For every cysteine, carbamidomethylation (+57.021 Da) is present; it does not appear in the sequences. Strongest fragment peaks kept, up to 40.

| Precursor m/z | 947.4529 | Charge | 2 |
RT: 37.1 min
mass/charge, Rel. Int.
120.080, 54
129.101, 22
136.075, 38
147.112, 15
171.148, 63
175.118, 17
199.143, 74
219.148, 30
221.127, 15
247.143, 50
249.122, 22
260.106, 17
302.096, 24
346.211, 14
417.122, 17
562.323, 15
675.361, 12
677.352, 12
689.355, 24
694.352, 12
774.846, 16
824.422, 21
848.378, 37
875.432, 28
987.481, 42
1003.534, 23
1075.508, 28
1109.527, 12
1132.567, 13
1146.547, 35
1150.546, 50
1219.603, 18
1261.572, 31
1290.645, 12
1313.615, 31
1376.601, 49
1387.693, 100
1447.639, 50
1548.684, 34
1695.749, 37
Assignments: 147.112 [y1 +K], 689.355 [y6], 875.432 [y7 +W], 1075.508 [y9 +EA], 1146.547 [y10 +A], 1261.572 [y11 +D], 1376.601 [y12 +D], 1447.639 [y13 +A], 1548.684 [y14 +T], 774.846 [y14^2], 1695.749 [y15 +F], 848.378 [y15^2], 199.143 [b2 +VV], 346.211 [b3 +F], 129.101 [y1-H2O], 171.148 [a2], 221.127 [internal-FT-CO], 249.122 [internal-FT], 302.096 [internal-ADD], 120.080 [F immonium]
Candidate peptides:
1. VVFTADDAEAWAERGEK	0.99
Mods: none; Molecular formula: C83H124N22O29; Mass error: +0.4 ppm; Explained intensity: 55%; Cleavages seen: 10 of 16; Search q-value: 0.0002; Neutral mass: 1892.891 Da
Probable second peptide in the scan: VFMQPASEGTGIIAGGAMR [z=2] - 175.118 [y1], 247.143 [b2], 675.361 [y7], 1003.534 [y11], 1132.567 [y12], 1219.603 [y13], 1290.645 [y14], 1387.693 [y15]

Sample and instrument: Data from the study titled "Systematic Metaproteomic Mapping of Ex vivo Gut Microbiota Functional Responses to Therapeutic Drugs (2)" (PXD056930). The sample: organism: human gut metagenome; material: feces (ex vivo cultured gut microbiota). Proteins were cut into peptides with trypsin. Recorded with HCD fragmentation (instrument: Orbitrap Exploris 480).